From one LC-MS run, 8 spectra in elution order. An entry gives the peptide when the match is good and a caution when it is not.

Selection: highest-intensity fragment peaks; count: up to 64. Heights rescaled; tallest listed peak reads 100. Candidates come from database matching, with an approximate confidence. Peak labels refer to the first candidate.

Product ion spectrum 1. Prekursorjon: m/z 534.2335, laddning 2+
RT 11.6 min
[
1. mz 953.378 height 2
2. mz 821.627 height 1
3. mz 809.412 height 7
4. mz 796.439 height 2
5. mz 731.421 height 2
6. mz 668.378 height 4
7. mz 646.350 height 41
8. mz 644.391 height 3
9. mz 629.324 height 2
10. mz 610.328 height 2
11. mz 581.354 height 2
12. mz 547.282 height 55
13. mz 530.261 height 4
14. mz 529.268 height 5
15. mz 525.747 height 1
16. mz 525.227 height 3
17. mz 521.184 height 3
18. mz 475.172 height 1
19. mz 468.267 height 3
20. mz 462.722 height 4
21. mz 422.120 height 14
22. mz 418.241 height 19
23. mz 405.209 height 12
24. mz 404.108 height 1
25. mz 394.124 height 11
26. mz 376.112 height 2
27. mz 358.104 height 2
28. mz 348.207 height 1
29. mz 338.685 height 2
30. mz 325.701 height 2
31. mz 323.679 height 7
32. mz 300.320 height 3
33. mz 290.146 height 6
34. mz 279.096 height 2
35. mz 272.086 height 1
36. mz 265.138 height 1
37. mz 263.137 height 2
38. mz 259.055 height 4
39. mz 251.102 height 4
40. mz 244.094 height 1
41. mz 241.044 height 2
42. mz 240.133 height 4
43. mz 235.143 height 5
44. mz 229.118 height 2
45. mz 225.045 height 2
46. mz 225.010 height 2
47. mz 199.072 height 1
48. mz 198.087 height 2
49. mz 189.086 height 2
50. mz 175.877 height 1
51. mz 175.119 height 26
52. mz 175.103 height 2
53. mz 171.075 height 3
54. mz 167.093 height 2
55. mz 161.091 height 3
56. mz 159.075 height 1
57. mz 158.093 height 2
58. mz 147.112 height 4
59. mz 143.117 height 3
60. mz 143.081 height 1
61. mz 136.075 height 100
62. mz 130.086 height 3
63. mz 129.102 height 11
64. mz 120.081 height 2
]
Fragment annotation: 175.119 [y_1 +R], 290.146 [y_2 +D], 418.241 [y_3 +K], 547.282 [y_4 +E], 646.350 [y_5 +V], 323.679 [y_5^2+], 809.412 [y_6 +Y], 405.209 [y_6^2+], 462.722 [y_7^2+ +D], 259.055 [b_2 +(+27.99)-DD], 422.120 [b_3 +Y], 521.184 [b_4 +V], 158.093 [y_1-17], 529.268 [y_4-18], 530.261 [y_4-17], 265.138 [y_4-18^2+], 629.324 [y_5-17], 241.044 [b_2-18], 404.108 [b_3-18], 394.124 [a_3], 525.227 [prec-18^2+], 229.118 [VE internal], 235.143 [YV-28 internal], 251.102 [DY-28 internal], 263.137 [YV internal], 279.096 [DY internal], 136.075 [Y immonium]
Suggested sequence: (+27.99)-DDYVEKDR (prob. 90%)
Calculated monoisotopic mass: 1066.4567 Da; Species: Arabidopsis thaliana

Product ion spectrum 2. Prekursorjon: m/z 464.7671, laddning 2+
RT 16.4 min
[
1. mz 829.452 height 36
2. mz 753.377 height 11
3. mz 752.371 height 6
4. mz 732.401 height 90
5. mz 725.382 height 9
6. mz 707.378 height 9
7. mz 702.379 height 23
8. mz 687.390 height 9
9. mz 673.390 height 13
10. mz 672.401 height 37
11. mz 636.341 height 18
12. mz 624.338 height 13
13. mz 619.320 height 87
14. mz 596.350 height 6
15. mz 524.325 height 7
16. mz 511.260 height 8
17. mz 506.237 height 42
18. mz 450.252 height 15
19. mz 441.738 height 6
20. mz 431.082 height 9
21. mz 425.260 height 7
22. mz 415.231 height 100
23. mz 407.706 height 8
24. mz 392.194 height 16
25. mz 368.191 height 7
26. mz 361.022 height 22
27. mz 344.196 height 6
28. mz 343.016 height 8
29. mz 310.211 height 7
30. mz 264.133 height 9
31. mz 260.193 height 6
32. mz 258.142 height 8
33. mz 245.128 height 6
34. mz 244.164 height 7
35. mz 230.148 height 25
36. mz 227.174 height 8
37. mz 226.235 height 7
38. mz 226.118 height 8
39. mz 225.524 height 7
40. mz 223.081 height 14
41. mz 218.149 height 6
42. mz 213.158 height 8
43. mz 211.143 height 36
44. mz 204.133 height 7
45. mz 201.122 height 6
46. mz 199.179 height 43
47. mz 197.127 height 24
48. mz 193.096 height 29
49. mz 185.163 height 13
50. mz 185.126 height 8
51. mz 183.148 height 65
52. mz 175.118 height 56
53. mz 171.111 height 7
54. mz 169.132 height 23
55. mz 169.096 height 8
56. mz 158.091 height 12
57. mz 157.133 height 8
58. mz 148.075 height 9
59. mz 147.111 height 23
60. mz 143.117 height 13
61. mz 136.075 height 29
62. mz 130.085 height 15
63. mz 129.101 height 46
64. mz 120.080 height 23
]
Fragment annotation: 147.111 [y_1 +K], 218.149 [y_2 +A], 392.194 [y_3 +C(+71.04)], 506.237 [y_4 +N], 619.320 [y_5 +I], 732.401 [y_6 +L], 829.452 [y_7 +P], 415.231 [y_7^2+], 197.127 [b_2 +VP], 310.211 [b_3 +L], 129.101 [y_1-18], 130.085 [y_1-17], 201.122 [y_2-17], 169.132 [a_2]
Suggested sequence: VPLINC(+71.04)AK (prob. 90%)
Calculated monoisotopic mass: 927.5212 Da

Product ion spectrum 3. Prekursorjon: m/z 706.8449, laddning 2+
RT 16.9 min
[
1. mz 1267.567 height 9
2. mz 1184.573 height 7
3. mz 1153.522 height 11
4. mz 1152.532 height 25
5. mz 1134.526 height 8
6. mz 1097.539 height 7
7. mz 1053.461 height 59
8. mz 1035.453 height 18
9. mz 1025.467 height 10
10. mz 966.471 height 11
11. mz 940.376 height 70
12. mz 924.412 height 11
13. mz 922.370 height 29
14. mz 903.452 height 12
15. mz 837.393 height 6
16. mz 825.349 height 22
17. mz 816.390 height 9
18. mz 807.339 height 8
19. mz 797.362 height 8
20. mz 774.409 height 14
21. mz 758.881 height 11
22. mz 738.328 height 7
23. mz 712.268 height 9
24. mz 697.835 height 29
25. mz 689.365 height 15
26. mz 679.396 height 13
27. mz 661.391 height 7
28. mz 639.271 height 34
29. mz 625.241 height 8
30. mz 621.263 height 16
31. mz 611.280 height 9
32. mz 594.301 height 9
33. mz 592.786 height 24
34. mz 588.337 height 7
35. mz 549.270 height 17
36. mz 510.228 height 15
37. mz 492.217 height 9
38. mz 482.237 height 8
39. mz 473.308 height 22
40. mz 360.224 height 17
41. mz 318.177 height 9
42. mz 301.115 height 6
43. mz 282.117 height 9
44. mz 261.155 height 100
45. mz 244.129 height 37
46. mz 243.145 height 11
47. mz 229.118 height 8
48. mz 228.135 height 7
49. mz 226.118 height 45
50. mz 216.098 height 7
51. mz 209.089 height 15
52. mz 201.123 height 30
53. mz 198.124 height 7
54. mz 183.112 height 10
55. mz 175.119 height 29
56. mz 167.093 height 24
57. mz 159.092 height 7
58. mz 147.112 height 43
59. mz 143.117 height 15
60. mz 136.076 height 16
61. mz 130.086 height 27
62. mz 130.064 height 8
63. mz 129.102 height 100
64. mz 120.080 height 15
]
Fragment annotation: 147.112 [y_1 +K], 261.155 [y_2 +N], 360.224 [y_3 +V], 473.308 [y_4 +L], 588.337 [y_5 +D], 774.409 [y_6 +W], 903.452 [y_7 +E], 1097.539 [y_8 +H(+57.02)], 549.270 [y_8^2+], 1184.573 [y_9 +S], 592.786 [y_9^2+], 229.118 [b_2 +EV], 510.228 [b_4 +SH(+57.02)], 639.271 [b_5 +E], 825.349 [b_6 +W], 940.376 [b_7 +D], 1053.461 [b_8 +L], 1152.532 [b_9 +V], 129.102 [y_1-18], 130.086 [y_1-17], 243.145 [y_2-18], 244.129 [y_2-17], 492.217 [b_4-18], 621.263 [b_5-18], 807.339 [b_6-18], 922.370 [b_7-18], 1035.453 [b_8-18], 1134.526 [b_9-18], 201.123 [a_2], 482.237 [a_4], 611.280 [a_5], 1025.467 [a_8], 697.835 [prec-18^2+], 282.117 [SH(+57.02) internal], 159.092 [W immonium]
Suggested sequence: EVSH(+57.02)EWDLVNK (prob. 75%); alternatively another sequence or form (prob. 25%)

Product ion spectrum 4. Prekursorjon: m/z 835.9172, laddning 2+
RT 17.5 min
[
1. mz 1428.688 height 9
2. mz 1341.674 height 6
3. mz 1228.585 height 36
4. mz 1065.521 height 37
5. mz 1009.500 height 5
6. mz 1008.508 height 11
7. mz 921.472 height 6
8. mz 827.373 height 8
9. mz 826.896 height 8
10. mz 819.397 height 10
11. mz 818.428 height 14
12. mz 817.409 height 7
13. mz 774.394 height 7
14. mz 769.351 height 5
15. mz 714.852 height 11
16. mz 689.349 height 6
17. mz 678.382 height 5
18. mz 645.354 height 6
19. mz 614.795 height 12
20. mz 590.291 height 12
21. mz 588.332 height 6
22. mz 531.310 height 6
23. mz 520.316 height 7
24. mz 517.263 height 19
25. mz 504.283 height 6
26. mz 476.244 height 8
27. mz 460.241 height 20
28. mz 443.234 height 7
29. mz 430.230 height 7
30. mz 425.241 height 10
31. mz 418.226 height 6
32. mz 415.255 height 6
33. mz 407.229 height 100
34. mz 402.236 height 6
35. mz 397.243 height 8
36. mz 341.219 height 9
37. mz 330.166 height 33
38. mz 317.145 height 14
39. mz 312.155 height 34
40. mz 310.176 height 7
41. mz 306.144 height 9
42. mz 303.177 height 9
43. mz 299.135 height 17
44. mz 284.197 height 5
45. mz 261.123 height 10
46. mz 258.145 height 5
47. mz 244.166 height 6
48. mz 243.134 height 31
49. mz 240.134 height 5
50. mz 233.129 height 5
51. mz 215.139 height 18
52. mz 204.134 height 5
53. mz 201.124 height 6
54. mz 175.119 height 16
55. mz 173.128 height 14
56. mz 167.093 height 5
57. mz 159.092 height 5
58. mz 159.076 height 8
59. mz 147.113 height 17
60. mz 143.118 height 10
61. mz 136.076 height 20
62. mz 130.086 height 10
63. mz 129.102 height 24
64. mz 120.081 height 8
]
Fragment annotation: 147.113 [y_1 +K], 460.241 [y_4 +PSE], 588.332 [y_5 +K], 774.394 [y_6 +E(+57.02)], 921.472 [y_7 +F], 1008.508 [y_8 +S], 1065.521 [y_9 +G], 1228.585 [y_10 +Y], 614.795 [y_10^2+], 1341.674 [y_11 +I], 1428.688 [y_12 +S], 714.852 [y_12^2+], 243.134 [b_2 +LE], 330.166 [b_3 +S], 129.102 [y_1-18], 130.086 [y_1-17], 258.145 [y_2-18], 312.155 [b_3-18], 425.241 [b_4-18], 215.139 [a_2], 173.128 [SI-28 internal], 201.124 [SI internal], 120.081 [F immonium], 136.076 [Y immonium]
Suggested sequence: LESIYGSFE(+57.02)KPSEK (prob. 60%); alternatively LESIYGSFEKPSE(+57.02)K (prob. 5%); alternatively LESIYGSFEK(+57.02)PSEK (prob. 5%); alternatively another sequence or form (prob. 30%)

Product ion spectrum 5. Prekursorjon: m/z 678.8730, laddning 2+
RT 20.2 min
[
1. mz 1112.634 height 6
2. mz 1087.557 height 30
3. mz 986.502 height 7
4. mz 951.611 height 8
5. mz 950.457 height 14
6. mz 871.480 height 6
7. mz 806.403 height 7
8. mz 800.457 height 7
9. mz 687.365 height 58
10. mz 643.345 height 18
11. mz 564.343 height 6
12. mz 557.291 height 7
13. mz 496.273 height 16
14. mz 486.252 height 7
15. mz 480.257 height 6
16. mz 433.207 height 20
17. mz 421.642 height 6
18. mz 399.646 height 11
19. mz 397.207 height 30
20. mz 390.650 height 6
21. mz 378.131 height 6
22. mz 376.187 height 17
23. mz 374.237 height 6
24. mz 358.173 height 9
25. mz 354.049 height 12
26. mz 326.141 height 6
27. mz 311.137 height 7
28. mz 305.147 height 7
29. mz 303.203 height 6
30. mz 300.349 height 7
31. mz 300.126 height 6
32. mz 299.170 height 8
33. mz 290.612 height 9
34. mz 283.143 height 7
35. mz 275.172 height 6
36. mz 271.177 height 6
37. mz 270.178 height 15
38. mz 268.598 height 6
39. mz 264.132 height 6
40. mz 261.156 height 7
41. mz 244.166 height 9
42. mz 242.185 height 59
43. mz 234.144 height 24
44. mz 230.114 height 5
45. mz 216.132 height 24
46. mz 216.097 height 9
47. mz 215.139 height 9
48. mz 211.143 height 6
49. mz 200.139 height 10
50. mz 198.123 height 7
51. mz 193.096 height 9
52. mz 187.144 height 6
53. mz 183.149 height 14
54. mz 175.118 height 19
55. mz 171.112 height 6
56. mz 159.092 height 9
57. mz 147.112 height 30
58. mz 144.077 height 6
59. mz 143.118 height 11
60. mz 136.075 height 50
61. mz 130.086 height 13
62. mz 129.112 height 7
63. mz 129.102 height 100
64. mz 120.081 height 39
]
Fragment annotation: 147.112 [y_1 +K], 261.156 [y_3 +GG], 687.365 [y_7], 800.457 [y_8 +I], 871.480 [y_9 +A], 986.502 [y_10 +D], 1087.557 [y_11 +T], 270.178 [b_2 +(+57.02)-VI], 486.252 [b_4 +TD], 557.291 [b_5 +A], 130.086 [y_1-17], 129.102 [a_1], 242.185 [a_2], 397.207 [DAIP internal]
Suggested sequence: (+57.02)-VITDAIPETVGGK (prob. 70%); alternatively another sequence or form (prob. 30%)

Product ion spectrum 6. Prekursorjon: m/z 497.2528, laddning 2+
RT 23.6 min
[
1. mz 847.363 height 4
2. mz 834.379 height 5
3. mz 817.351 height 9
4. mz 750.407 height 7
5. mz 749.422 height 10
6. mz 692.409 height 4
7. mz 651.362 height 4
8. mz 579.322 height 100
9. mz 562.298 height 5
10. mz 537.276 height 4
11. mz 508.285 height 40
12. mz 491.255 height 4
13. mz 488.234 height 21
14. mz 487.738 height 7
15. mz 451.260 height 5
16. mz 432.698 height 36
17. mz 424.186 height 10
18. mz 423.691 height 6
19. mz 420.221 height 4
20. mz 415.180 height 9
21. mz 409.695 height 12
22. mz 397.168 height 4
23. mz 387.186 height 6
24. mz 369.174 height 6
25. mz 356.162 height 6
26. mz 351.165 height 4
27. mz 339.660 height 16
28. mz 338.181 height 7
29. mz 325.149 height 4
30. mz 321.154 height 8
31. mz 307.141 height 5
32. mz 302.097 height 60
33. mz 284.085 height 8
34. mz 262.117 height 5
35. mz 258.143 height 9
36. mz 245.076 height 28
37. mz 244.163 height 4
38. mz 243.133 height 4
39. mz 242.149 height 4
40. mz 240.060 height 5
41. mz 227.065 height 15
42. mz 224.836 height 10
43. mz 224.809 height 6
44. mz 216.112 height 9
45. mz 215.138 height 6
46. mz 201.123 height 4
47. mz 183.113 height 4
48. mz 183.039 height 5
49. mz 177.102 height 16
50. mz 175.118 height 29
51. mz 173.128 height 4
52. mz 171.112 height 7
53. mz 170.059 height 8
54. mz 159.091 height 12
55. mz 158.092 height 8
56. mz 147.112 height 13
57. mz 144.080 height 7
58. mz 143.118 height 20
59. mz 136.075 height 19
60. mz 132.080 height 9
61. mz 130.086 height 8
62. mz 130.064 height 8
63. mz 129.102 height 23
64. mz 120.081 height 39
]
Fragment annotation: 175.118 [y_1 +R], 338.181 [y_2 +Y], 451.260 [y_3 +L], 508.285 [y_4 +G], 579.322 [y_5 +A], 692.409 [y_6 +I], 749.422 [y_7 +G], 245.076 [b_2 +(+27.99)-TD], 302.097 [b_3 +G], 415.180 [b_4 +I], 158.092 [y_1-17], 321.154 [y_2-17], 491.255 [y_4-17], 562.298 [y_5-17], 227.065 [b_2-18], 284.085 [b_3-18], 397.168 [b_4-18], 387.186 [a_4], 143.118 [GI-28 internal], 171.112 [GI internal], 242.149 [GIA internal], 136.075 [Y immonium]
Suggested sequence: (+27.99)-TDGIAGLYR (prob. 90%)
Calculated monoisotopic mass: 992.4927 Da; Species: Arabidopsis thaliana

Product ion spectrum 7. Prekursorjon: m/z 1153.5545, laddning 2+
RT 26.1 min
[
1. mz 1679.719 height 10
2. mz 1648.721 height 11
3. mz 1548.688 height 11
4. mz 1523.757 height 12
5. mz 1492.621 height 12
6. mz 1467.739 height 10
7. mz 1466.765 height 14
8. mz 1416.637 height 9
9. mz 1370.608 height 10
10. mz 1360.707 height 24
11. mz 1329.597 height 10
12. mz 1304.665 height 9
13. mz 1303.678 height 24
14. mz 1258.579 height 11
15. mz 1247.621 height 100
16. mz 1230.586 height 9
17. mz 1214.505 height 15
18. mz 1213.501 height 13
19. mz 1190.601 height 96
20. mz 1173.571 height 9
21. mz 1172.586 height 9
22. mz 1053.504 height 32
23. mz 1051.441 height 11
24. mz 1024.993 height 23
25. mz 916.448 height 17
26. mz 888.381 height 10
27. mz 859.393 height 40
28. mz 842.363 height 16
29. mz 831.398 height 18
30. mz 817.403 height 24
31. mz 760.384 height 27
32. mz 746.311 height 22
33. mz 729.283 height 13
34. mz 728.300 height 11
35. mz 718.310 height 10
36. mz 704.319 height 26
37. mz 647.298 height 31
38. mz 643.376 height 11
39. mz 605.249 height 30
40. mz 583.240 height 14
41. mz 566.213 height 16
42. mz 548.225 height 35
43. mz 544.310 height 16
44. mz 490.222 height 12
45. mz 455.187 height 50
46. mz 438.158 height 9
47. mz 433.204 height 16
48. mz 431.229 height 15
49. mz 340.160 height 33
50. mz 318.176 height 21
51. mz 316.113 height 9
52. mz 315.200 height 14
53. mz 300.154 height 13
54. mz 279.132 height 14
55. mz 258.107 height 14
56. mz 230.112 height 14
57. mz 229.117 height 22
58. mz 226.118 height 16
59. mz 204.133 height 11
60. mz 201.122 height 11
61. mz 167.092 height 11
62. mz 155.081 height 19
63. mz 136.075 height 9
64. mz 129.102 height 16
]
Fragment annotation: 204.133 [y_2 +GK], 318.176 [y_3 +N], 433.204 [y_4 +D], 548.225 [y_5 +D], 647.298 [y_6 +V], 760.384 [y_7 +I], 1190.601 [y_11], 1303.678 [y_12 +L], 1466.765 [y_13 +Y], 1024.993 [y_19^2+], 258.107 [b_2 +(+57.02)-AE], 129.102 [y_1-18], 1172.586 [y_11-18], 1173.571 [y_11-17], 230.112 [a_2], 226.118 [PGA internal], 340.160 [PGAN internal], 431.229 [PSFV internal], 455.187 [PGAND internal], 544.310 [PSFVI internal], 643.376 [PSFVIV internal], 136.075 [Y immonium]
Suggested sequence: (+57.02)-AEPGANDQYLPSFVIVDDNGK (prob. 50%); alternatively AE(+57.02)PGANDQYLPSFVIVDDNGK (prob. 25%); alternatively another sequence or form (prob. 25%)

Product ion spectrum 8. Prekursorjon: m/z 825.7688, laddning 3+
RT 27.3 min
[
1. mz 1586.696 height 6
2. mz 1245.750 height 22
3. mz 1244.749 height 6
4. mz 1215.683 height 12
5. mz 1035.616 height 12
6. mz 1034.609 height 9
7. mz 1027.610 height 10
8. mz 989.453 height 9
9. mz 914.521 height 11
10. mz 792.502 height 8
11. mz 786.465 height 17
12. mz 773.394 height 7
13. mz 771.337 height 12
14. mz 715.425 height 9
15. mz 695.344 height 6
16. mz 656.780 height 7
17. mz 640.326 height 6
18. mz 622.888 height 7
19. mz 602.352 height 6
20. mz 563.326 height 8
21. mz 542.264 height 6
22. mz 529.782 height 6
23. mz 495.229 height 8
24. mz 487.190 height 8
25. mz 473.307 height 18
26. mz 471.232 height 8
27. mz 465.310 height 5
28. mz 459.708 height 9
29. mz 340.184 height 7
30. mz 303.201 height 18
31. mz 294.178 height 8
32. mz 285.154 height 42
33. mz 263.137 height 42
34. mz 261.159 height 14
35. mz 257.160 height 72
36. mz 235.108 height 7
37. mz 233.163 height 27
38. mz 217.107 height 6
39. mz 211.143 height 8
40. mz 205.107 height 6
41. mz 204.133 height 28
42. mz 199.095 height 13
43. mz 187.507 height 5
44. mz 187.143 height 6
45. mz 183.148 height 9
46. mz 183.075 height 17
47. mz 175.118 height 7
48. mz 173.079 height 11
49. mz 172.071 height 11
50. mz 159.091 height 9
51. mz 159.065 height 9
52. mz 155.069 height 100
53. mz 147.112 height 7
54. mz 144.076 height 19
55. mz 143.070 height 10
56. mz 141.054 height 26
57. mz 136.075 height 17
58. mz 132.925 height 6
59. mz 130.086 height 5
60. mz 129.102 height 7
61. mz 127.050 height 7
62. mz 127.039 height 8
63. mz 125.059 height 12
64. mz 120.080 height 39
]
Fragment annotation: 147.112 [y_1 +K], 204.133 [y_2 +G], 303.201 [y_3 +V], 473.307 [y_5 +GI], 602.352 [y_6 +E], 715.425 [y_7 +L], 786.465 [y_8 +A], 914.521 [y_9 +Q], 1027.610 [y_10 +L], 1215.683 [y_12 +ST], 172.071 [b_1 +(+57.02)-N], 285.154 [b_2 +I], 471.232 [b_3 +W], 542.264 [b_4 +A], 771.337 [b_6 +ND], 989.453 [b_8 +FA], 129.102 [y_1-18], 130.086 [y_1-17], 144.076 [a_1], 257.160 [a_2], 487.190 [WAND internal], 120.080 [F immonium], 159.091 [W immonium]
Suggested sequence: (+57.02)-NIWANDFAASLSTLQALEGIVGK (prob. 85%); alternatively another sequence or form (prob. 15%)
Calculated monoisotopic mass: 2474.2805 Da

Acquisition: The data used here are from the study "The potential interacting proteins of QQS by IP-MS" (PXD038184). Origin (species): Arabidopsis thaliana. Sample conditions: material: anthers; time: flower stage 12-15; extract: immunoprecipitate. The protease used was trypsin. Which instrument and fragmentation? LTQ and HCD.